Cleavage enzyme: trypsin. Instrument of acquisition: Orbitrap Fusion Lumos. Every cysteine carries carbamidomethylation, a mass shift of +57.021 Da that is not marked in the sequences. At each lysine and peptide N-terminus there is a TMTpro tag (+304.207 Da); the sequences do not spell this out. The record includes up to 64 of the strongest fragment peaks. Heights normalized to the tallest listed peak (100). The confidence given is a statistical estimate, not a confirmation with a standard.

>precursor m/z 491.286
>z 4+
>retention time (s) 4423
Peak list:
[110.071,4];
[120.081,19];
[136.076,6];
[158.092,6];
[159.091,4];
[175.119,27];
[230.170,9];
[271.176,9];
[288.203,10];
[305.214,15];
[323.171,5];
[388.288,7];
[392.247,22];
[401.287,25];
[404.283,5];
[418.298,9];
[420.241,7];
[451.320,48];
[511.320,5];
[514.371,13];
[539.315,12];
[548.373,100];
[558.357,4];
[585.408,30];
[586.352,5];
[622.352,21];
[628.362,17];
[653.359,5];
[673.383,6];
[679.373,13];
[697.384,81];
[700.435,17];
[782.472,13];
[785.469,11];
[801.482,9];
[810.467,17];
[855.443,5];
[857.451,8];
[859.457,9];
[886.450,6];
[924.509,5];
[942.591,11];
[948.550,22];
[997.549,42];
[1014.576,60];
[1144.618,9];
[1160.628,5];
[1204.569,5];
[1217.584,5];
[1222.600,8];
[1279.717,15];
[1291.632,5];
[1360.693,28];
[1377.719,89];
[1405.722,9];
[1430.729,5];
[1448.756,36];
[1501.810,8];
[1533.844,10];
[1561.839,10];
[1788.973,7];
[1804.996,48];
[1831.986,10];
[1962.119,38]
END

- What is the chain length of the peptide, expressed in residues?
  Number of residues: 14.

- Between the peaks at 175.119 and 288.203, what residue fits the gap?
  Observed 113.084, residue mass 113.084, matched to leucine or isoleucine (L/I).

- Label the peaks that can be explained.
  y1 +R = 175.119, y2 +L = 288.203, y3 +I = 401.287, y4 +I = 514.371, y5 +A = 585.408, y6 +D = 700.435, y7 +T = 801.482, y8 +F = 948.550, y10 +PD = 1160.628, y13 +GQR = 1501.810, b6 = 1014.576, b9 +FTD = 1377.719, b10 +A = 1448.756, b11 +I = 1561.839, y1-NH3 = 158.092, y2-NH3 = 271.176, b4-NH3 = 785.469, b6-NH3 = 997.549, b7-NH3 = 1144.618, b9-NH3 = 1360.693, a11 = 1533.844, parent = 1962.119, imm(F) = 120.081, tag ion = 305.214

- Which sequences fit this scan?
  RGQRPDFTDAIILR - 0.99

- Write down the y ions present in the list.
  y1, y2, y3, y4, y5, y6, y7, y8, y10 and y13.

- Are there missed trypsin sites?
  1, C-terminal to R1.

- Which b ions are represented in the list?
  b6, b9, b10 and b11.

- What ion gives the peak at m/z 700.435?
  Identity of m/z 700.435: y6 - the last 6 residues (DAIILR), charge 1+.